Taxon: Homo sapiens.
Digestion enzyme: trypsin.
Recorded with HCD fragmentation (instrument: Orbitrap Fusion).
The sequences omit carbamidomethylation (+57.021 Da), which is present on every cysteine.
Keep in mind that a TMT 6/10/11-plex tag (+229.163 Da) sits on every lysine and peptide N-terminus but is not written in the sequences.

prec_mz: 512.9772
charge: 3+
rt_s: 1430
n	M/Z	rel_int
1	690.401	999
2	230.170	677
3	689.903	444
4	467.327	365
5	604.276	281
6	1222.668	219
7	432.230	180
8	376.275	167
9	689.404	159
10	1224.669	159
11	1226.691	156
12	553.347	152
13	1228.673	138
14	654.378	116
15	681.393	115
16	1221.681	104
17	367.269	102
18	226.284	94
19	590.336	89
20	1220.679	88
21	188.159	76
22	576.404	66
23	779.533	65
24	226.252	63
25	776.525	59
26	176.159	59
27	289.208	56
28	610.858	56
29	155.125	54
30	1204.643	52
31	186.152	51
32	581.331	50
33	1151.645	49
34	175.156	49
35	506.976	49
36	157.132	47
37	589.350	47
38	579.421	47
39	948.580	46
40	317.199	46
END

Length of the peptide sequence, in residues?
It has 8 residues.

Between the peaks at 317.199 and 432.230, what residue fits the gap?
The separation is 115.031, consistent with aspartate (D) at residue mass 115.027.

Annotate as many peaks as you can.
376.275 y1
367.269 y2^2+
467.327 y4^2+
553.347 y6^2+
610.858 y7^2+
317.199 b1
432.230 b2
604.276 b4
581.331 b7^2+
289.208 a1
506.976 p-18^3+
230.170 tag ion

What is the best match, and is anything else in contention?
SDGDSIKK (secure, 99%)